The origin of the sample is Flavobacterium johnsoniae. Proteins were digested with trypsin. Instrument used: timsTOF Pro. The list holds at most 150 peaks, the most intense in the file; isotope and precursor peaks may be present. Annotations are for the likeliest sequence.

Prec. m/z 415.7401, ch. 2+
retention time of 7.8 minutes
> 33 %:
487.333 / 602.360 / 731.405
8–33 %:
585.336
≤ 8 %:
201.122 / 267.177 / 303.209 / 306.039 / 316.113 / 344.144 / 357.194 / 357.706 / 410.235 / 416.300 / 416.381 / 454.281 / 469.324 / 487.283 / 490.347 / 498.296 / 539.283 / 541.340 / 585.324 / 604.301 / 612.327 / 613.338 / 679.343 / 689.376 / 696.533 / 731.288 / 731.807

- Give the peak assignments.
  303.209 (y2), 487.333 (y4), 602.360 (y5), 731.405 (y6), 344.144 (b3), 469.324 (y4-H2O), 585.336 (y5-NH3), 201.122 (a2), 316.113 (internal-EDA)

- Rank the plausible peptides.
  - VEDALKR (confidence 0.98)

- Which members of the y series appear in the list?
  y2, y4, y5 and y6.

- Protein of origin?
  Beta-glucosidase (SAMN05444388_104196, A0A1M5MJ83), residues 39 to 45.

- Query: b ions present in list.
  b3.

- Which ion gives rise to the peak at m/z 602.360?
  Ion y5 is the peak at m/z 602.360: the last 5 residues (DALKR), charge 1+.